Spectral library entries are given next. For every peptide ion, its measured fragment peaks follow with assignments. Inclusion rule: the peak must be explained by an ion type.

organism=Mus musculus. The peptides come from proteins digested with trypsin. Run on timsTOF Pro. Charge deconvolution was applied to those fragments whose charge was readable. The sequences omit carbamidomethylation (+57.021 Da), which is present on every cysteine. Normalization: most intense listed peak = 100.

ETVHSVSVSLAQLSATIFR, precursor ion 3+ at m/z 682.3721
435.2691 13 y3
511.2647 7 b10-H2O++
536.3220 20 y4
607.3546 36 y5
635.3149 14 b6-H2O
653.3223 10 b6
694.3875 97 y6
722.3466 9 b7-H2O
740.3575 17 b7
807.4694 100 y7
821.4161 9 b8-H2O
908.4448 35 b9-H2O
917.5178 15 y8-H2O
918.4966 22 y8-NH3
926.4531 31 b9
935.5258 45 y8
1006.5648 9 y9
1021.5308 16 b10-H2O
1039.5367 29 b10
1092.5645 23 b11-H2O
1110.5762 30 b11
Probability correct: 0.99

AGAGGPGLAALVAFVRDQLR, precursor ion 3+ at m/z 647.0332
313.1873 6 internal GLAA
355.2341 3 internal AALV
494.2683 6 y8-NH3++
523.3209 6 internal PGLAAL
531.2883 6 y4
552.3262 9 y9++
608.8577 11 y10++
635.3831 6 y11-H2O++
755.9417 4 y14-H2O++
906.0089 9 y18++
987.5283 8 y8-NH3
1199.6808 3 y10-NH3
1287.7435 36 y11
1358.7852 100 y12
1528.8943 80 y14
1608.9203 7 y15-NH3
1625.9546 55 y15
1682.9723 90 y16
1722.9861 6 y17-NH3
1739.9878 43 y17
1868.0508 15 y19
Probability correct: 0.99

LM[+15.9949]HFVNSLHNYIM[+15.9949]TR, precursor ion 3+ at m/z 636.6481
334.1839 6 b3-CH4SO
361.1868 4 internal FVN
398.1854 7 b3
467.2143 3 y7-NH3++
475.7272 10 y7++
536.2888 5 y4
644.3187 8 b5
699.3507 26 y5
749.3939 22 y6-CH4SO
813.3896 39 y6
827.3844 4 b7-H2O
845.3967 9 b7
858.4080 3 b14-H2O++
886.4464 9 y7-CH4SO
958.4790 7 b8
1063.5327 4 y8
1150.5647 7 y9
1209.5769 10 b10
1264.6036 10 y10
1299.6772 9 y11-CH4SO
1345.6542 4 y11-H2O
1363.6733 25 y11
1446.7379 12 y12-CH4SO
1510.7491 35 y12
1583.7970 20 y13-CH4SO
1629.7748 24 y13-H2O
1632.7736 5 b13
1647.7994 100 y13
1730.8383 24 y14-CH4SO
1794.8427 22 y14
1907.9205 84 p
Probability correct: 0.99